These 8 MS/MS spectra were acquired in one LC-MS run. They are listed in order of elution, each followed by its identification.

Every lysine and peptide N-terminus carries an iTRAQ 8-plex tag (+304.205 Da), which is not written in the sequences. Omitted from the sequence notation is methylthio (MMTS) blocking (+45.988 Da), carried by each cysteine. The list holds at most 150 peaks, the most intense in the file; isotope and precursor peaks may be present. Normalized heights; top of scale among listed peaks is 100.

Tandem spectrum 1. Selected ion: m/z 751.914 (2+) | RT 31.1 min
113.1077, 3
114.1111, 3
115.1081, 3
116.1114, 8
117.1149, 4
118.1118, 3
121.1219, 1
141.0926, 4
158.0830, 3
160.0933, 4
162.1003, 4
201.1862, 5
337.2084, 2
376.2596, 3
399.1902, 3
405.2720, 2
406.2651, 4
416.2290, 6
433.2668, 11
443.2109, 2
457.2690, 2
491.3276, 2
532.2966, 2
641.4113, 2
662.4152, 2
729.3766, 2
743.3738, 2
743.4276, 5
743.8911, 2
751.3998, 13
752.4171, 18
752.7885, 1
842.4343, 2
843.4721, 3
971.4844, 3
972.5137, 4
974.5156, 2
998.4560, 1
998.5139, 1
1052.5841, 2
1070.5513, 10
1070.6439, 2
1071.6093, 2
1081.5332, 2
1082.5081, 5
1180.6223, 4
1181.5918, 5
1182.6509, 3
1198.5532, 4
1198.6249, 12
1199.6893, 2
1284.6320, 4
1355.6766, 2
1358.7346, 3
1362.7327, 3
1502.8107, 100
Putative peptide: QVENAGAIGPSR
Assignment confidence: strong
Modified residues: only the fixed ones
Neutral mass: 1501.813 Da
Fragment annotation:
416.2290: y4
842.4343: y9
971.4844: y10 +E
1070.5513: y11 +V
433.2668: b1 +Q
974.5156: b7
399.1902: y4-NH3
405.2720: a1
1502.8107: precursor
113.1077: reporter ion
114.1111: reporter ion
115.1081: reporter ion
116.1114: reporter ion
117.1149: reporter ion
118.1118: reporter ion
121.1219: reporter ion

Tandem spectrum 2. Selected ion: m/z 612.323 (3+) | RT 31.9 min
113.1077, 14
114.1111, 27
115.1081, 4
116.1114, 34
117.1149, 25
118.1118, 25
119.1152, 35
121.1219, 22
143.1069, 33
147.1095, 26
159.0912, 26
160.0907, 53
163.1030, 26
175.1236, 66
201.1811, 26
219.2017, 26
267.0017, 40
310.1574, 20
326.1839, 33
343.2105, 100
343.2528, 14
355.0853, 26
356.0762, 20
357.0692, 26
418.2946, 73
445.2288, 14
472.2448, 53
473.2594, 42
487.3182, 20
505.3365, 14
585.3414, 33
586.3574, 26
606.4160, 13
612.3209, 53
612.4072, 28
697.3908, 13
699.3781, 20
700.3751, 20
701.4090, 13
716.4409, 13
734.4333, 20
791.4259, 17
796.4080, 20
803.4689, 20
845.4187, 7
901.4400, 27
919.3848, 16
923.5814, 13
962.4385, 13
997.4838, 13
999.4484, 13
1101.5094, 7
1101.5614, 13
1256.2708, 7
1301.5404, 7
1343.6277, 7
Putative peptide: LSTQSNSNNIEPAR
Assignment confidence: very strong
Modified residues: only the fixed ones
Neutral mass: 1833.947 Da
Fragment annotation:
343.2105: y3 +PAR
472.2448: y4 +E
585.3414: y5 +I
699.3781: y6 +N
1101.5094: y10
418.2946: b1 +L
505.3365: b2 +S
734.4333: b4 +TQ
326.1839: y3-NH3
796.4080: y7-NH3
997.4838: y9-NH3
487.3182: b2-H2O
803.4689: b5-H2O
612.3209: precursor+++
113.1077: reporter ion
114.1111: reporter ion
115.1081: reporter ion
116.1114: reporter ion
117.1149: reporter ion
118.1118: reporter ion
119.1152: reporter ion
121.1219: reporter ion

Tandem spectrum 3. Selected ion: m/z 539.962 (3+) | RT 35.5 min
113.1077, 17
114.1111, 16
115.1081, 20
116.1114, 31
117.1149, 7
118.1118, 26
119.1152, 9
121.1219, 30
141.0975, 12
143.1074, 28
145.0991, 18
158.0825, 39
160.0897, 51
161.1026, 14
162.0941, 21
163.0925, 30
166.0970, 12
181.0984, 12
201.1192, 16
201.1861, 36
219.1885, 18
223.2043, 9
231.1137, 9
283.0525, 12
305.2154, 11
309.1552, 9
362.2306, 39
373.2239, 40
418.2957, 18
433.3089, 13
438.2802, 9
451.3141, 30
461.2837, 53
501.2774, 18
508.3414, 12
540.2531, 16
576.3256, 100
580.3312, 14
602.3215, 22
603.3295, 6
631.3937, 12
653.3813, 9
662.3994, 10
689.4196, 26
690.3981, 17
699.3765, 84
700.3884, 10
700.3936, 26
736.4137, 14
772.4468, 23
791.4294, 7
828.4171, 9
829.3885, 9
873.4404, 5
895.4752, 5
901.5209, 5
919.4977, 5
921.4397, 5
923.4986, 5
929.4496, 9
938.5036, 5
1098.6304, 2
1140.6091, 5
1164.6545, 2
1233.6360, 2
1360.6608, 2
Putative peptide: GVDLTEPTQPTR
Assignment confidence: very strong
Modified residues: only the fixed ones
Neutral mass: 1616.864 Da
Fragment annotation:
373.2239: y3 +PTR
501.2774: y4 +Q
602.3215: y5 +T
699.3765: y6 +P
828.4171: y7 +E
362.2306: b1 +G
576.3256: b3 +VD
689.4196: b4 +L
919.4977: b6 +TE
772.4468: b5-H2O
433.3089: a2
113.1077: reporter ion
114.1111: reporter ion
115.1081: reporter ion
116.1114: reporter ion
117.1149: reporter ion
118.1118: reporter ion
119.1152: reporter ion
121.1219: reporter ion
603.3295: y5 M+1

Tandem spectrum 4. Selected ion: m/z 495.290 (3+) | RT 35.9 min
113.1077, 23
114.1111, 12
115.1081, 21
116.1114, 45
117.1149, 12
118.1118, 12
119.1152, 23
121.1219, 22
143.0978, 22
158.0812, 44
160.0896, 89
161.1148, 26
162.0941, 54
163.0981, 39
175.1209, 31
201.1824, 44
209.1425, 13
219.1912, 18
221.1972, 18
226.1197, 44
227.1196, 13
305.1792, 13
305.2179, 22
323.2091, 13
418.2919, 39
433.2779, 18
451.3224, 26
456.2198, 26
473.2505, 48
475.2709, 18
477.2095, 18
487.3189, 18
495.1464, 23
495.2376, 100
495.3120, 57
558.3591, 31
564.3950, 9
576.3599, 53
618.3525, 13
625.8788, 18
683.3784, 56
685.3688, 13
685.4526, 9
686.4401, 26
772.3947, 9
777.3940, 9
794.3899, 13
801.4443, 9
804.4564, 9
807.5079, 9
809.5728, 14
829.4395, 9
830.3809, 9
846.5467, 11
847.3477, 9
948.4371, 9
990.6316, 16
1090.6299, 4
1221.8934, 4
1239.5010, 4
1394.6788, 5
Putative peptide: ISAPQPIPSNR
Assignment confidence: very strong
Modified residues: only the fixed ones
Neutral mass: 1482.848 Da
Fragment annotation:
175.1209: y1 +R
473.2505: y4 +PSN
683.3784: y6 +PI
418.2919: b1 +I
576.3599: b3 +SA
456.2198: y4-NH3
487.3189: b2-H2O
558.3591: b3-H2O
1090.6299: b8-H2O
113.1077: reporter ion
114.1111: reporter ion
115.1081: reporter ion
116.1114: reporter ion
117.1149: reporter ion
118.1118: reporter ion
119.1152: reporter ion
121.1219: reporter ion

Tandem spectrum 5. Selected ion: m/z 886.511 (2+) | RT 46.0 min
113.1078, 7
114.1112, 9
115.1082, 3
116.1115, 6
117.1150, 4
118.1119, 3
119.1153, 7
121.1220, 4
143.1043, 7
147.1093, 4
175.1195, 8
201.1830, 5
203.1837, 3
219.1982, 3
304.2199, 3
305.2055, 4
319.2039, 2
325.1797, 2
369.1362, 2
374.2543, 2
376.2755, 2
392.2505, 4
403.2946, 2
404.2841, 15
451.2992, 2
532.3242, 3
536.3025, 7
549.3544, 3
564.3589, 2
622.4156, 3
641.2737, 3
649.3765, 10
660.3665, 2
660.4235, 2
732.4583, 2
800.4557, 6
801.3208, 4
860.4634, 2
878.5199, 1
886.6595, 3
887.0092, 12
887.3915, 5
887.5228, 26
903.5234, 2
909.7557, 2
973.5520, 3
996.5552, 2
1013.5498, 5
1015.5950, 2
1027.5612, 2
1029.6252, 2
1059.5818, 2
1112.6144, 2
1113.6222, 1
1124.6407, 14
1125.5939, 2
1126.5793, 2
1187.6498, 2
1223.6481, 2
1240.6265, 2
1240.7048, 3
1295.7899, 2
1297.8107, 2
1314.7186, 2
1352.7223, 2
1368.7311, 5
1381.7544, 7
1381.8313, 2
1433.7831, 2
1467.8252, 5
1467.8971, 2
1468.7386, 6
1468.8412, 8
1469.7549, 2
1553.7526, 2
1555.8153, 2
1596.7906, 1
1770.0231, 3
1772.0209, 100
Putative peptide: VQQVQPAMQAVIR
Assignment confidence: strong
Modified residues: only the fixed ones
Neutral mass: 1771.007 Da
Fragment annotation:
175.1195: y1 +R
1013.5498: y9
1112.6144: y10 +V
1240.7048: y11 +Q
1368.7311: y12 +Q
404.2841: b1 +V
1314.7186: b9
1223.6481: y11-NH3
1467.8252: b11-NH3
1772.0209: precursor
113.1078: reporter ion
114.1112: reporter ion
115.1082: reporter ion
116.1115: reporter ion
117.1150: reporter ion
118.1119: reporter ion
119.1153: reporter ion
121.1220: reporter ion
1113.6222: y10 M+1
1468.8412: b11-NH3 M+1

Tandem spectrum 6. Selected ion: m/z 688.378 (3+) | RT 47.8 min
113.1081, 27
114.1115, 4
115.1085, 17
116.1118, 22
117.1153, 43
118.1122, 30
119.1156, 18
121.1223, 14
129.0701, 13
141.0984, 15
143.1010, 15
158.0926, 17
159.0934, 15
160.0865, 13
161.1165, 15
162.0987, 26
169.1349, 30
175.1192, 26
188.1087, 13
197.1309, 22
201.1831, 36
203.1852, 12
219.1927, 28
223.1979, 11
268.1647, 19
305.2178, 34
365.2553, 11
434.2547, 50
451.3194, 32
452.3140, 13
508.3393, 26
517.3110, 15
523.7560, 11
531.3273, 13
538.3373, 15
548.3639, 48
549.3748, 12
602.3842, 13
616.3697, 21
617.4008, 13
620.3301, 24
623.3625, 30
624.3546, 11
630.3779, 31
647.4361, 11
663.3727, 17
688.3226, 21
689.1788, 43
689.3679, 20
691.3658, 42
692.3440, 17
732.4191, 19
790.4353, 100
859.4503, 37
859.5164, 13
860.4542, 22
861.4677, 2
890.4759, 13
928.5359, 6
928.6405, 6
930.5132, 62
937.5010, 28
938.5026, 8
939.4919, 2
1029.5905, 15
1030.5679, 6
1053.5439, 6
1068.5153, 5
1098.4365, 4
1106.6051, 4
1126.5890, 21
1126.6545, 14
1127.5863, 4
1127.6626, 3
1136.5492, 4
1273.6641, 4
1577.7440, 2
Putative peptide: NGSGAVFPVAGADVQTLR
Assignment confidence: very strong
Modified residues: only the fixed ones
Neutral mass: 2062.112 Da
Fragment annotation:
175.1192: y1 +R
517.3110: y4 +QTL
616.3697: y5 +V
859.4503: y8 +GAD
930.5132: y9 +A
620.3301: b4
691.3658: b5 +A
790.4353: b6 +V
937.5010: b7 +F
158.0926: y1-NH3
663.3727: a5
268.1647: internal-PVA
113.1081: reporter ion
114.1115: reporter ion
115.1085: reporter ion
116.1118: reporter ion
117.1153: reporter ion
118.1122: reporter ion
119.1156: reporter ion
121.1223: reporter ion
860.4542: y8 M+1
938.5026: b7 M+1

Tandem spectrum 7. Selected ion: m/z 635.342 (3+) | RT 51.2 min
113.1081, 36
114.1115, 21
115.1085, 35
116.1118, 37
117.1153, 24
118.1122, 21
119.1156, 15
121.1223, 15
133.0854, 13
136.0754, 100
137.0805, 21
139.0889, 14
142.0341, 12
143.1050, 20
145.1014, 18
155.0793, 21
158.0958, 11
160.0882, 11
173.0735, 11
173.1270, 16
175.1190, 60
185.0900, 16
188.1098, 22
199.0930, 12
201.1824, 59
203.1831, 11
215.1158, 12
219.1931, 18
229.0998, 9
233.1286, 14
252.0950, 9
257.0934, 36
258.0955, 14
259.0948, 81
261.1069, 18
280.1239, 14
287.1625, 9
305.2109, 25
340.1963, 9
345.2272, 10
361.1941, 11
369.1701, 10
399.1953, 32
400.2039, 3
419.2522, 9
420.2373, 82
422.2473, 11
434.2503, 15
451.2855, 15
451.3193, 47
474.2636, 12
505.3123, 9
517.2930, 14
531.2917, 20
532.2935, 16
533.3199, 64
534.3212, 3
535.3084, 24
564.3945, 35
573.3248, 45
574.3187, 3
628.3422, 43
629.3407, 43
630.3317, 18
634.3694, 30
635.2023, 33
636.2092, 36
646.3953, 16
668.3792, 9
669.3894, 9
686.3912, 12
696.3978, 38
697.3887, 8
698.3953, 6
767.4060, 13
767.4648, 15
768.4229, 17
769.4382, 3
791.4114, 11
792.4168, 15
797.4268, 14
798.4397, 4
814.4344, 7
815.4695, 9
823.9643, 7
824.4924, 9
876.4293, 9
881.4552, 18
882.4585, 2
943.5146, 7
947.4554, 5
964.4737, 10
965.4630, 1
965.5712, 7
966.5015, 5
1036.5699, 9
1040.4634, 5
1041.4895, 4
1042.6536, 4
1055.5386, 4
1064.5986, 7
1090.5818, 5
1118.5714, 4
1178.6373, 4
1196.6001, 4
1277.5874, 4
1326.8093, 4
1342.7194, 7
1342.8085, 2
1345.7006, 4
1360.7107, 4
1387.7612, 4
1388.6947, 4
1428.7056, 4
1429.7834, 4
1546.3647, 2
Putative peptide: DLISNNEQLPMLGR
Assignment confidence: very strong
Modified residues: only the fixed ones
Neutral mass: 1903.004 Da
Fragment annotation:
175.1190: y1 +R
345.2272: y3 +LG
573.3248: y5 +PM
287.1625: y5++
686.3912: y6 +L
943.5146: y8 +EQ
420.2373: b1 +D
533.3199: b2 +L
646.3953: b3 +I
1090.5818: b7
215.1158: y2-NH3
797.4268: y7-NH3
629.3407: precursor-H2O+++
305.2109: intact tag
113.1081: reporter ion
114.1115: reporter ion
115.1085: reporter ion
116.1118: reporter ion
117.1153: reporter ion
118.1122: reporter ion
119.1156: reporter ion
121.1223: reporter ion
534.3212: b2 M+1

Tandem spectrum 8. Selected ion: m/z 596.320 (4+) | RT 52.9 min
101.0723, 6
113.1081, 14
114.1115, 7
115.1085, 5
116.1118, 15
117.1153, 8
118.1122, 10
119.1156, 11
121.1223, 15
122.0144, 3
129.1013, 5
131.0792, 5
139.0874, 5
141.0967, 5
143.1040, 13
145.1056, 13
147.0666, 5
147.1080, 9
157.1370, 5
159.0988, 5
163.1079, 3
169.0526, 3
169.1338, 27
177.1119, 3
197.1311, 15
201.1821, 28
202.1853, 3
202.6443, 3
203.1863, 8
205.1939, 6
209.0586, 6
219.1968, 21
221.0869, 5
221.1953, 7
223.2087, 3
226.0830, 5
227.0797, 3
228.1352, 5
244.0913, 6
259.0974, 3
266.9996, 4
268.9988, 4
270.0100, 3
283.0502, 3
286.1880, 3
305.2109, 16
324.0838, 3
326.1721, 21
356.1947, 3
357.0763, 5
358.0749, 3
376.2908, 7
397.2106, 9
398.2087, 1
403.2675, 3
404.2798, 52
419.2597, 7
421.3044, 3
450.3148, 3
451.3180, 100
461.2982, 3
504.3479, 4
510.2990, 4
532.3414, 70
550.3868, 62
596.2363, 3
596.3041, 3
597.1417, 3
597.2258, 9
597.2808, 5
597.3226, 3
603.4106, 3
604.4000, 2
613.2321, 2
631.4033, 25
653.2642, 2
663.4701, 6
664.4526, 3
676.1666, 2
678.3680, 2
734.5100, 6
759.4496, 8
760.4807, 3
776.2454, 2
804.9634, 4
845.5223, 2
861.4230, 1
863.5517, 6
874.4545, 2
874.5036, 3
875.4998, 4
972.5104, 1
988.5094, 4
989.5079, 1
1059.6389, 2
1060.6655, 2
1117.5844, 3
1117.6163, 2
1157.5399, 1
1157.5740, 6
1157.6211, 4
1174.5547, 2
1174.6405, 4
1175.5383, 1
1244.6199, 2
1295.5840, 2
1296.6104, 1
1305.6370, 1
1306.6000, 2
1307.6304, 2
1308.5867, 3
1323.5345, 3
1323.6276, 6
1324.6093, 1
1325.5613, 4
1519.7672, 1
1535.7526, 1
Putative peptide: VQVQDNEGCPVEALVK
Assignment confidence: very strong
Modified residues: only the fixed ones
Neutral mass: 2381.251 Da
Fragment annotation:
451.3180: y1 +K
550.3868: y2 +V
663.4701: y3 +L
734.5100: y4 +A
863.5517: y5 +E
404.2798: b1 +V
532.3414: b2 +Q
631.4033: b3 +V
874.5036: b5 +QD
1117.5844: b7 +NE
1157.5740: b8-NH3
376.2908: a1
504.3479: a2
603.4106: a3
228.1352: internal-QV
244.0913: internal-QD
326.1721: internal-PVE
356.1947: internal-QVQ
397.2106: internal-PVEA
101.0723: imm Q
305.2109: intact tag
113.1081: reporter ion
114.1115: reporter ion
115.1085: reporter ion
116.1118: reporter ion
117.1153: reporter ion
118.1122: reporter ion
119.1156: reporter ion
121.1223: reporter ion

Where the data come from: The material is from Homo sapiens. Cell lysate proteins digested and fractionated (apparently cation exchange, CEX fractions); 85 min LC gradient on a TripleTOF 5600. Conditions of this sample: strain: Calu-3; material: cells. Digested with trypsin. The instrument in this experiment was TripleTOF 5600.